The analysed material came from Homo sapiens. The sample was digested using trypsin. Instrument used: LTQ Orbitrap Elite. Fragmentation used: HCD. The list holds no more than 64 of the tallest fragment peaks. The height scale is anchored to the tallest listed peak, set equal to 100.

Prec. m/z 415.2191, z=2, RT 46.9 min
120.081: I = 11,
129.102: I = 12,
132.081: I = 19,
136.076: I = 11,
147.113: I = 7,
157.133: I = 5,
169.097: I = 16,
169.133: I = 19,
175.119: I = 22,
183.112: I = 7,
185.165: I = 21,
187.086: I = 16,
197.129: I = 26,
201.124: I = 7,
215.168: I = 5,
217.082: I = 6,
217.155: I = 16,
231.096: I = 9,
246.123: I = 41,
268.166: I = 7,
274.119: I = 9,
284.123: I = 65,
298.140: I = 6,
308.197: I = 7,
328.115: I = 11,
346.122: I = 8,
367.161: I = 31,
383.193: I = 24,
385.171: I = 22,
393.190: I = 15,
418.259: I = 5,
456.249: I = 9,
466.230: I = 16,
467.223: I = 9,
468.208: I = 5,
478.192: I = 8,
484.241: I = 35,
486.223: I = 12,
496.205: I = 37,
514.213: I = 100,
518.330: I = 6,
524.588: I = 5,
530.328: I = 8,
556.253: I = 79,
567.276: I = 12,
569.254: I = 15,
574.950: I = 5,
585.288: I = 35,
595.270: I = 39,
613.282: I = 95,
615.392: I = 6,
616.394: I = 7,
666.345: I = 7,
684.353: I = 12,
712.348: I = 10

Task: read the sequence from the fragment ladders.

The precursor m/z of 415.2191 at charge 2+ translates to a neutral mass of 828.424 Da.

b series read N-terminus first; origin at a proton (1.007):
b2 197.129: +196.122 = a gap consistent with P + V
b3 268.166: +71.037 = A
b4 383.193: +115.027 = D
b5 484.241: +101.048 = T
b6 613.282: +129.041 = E
b7 712.348: +99.066 = V
Delta mass, final b ion to full peptide (MH+ minus water): 99.07 = V

From these steps alone: <196.122>ADTEVV.

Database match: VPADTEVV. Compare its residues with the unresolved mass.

VP accounts for the 196.122 gap (calc. 196.121).
Calculated mass 828.423 Da; observed 828.424 Da.

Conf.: probable
Fragment matches: [(217.155, "y2"), (197.129, "b2"), (268.166, "b3"), (383.193, "b4"), (484.241, "b5"), (613.282, "b6"), (712.348, "b7"), (466.230, "b5-H2O"), (595.270, "b6-H2O"), (169.133, "a2"), (456.249, "a5"), (585.288, "a6"), (684.353, "a7"), (284.123, "int PAD"), (328.115, "int DTE-H2O"), (346.122, "int DTE"), (385.171, "int PADT"), (514.213, "int PADTE")]